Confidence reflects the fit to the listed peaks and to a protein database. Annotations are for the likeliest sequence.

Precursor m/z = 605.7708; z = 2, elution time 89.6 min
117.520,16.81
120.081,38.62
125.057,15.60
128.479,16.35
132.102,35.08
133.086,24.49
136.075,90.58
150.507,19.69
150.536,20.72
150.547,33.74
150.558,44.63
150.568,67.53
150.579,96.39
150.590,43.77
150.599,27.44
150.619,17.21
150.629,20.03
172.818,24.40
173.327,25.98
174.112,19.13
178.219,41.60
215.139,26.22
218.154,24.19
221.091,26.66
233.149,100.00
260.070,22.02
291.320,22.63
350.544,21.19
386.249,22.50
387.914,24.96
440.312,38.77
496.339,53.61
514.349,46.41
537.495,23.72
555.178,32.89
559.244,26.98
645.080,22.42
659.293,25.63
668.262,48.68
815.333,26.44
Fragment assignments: {"imm(F)": 120.081, "y1": 132.102, "imm(Y)": 136.075, "y2-18": 215.139, "y2": 233.149, "b4": 555.178, "b5": 668.262, "b6": 815.333}
Candidate: M(ox)YDEIFYTL
Estimated probability: 0.99
Also possible: none in contention
Mods: oxidation on M1
Elemental formula: C57H79N9O18S
Calculated monoisotopic mass: 1209.5264 Da
Explained intensity: 29%
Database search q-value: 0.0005
Protein: EH domain-containing protein 3 (EHD3, Q9NZN3)
Position in protein: 447-455
Taxon: Homo sapiens
Neutral mass: 1209.527 Da

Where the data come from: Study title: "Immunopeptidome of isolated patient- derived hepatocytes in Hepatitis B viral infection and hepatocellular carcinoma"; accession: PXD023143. The sample material stems from Homo sapiens. Recorded for this sample: extract: HLA-I bound peptides (immunoprecipitation). Proteolytic digestion was not part of the sample preparation. Note that the data were acquired on Orbitrap Fusion Lumos with HCD fragmentation.